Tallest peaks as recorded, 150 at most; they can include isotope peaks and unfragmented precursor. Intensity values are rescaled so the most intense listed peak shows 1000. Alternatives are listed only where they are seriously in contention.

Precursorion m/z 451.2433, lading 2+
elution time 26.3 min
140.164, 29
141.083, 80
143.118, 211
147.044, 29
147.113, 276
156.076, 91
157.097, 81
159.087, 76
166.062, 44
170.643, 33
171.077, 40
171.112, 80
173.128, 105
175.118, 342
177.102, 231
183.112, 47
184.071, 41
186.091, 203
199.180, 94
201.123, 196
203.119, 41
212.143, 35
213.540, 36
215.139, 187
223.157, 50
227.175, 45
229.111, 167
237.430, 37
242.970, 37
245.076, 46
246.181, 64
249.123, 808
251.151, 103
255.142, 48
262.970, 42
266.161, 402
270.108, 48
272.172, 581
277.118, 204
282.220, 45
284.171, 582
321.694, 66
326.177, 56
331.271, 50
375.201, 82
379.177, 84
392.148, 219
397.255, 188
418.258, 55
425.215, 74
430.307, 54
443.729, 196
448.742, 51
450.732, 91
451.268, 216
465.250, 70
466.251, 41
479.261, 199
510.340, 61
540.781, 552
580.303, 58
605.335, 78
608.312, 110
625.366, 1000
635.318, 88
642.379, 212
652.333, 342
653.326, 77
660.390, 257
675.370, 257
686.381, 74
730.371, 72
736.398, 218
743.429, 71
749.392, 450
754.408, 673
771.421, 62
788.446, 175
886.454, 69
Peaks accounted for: y(1) 147.11, a(2) 249.12, y(2)-H2O 266.16, b(2) 277.12, y(2) 284.17, b(3) 392.15, y(3) 397.26, int DLLH 479.26, y(4) 510.34, y(5) 625.37, y(6)-H2O 736.40, y(6) 754.41
Best hit: FEDLLHK
Match probability: 99%
Modified residues: none | Formula: C42H64N10O12 | Mass error: +1.7 ppm | Cleavages seen: 6 of 6 | Observed mass: 900.472 Da

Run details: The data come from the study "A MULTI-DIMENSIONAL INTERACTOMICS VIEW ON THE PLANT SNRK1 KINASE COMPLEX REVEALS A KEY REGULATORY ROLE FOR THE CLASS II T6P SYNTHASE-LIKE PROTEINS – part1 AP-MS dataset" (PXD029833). The sample is from Arabidopsis thaliana. Digest: trypsin.